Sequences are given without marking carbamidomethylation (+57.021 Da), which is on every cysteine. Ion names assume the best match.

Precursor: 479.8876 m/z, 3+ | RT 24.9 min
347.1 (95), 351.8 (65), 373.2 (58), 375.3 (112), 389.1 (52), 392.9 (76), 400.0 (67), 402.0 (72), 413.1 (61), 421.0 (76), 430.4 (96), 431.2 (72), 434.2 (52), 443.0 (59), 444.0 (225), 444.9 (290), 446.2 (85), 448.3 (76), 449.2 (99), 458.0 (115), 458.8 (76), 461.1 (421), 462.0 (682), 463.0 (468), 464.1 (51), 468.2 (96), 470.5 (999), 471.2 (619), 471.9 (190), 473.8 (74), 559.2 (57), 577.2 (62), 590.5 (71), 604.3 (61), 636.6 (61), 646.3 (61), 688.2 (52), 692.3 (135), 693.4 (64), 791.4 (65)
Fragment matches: y3 +IDK 375.3, y7(2+) 347.1, b5 559.2, b6 +E 688.2, b9(2+) +GGG 430.4
Leading candidate: KEDGEEGGGGFIDK (confidence 0.99)
Monoisotopic mass: 1436.6420 Da; Explained intensity: 7%; Bonds covered: 5 of 13; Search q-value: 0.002

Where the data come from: Enzyme used for proteolysis: trypsin. The experiment used CID for fragmentation. Fragment tolerance: 0.5 m/z.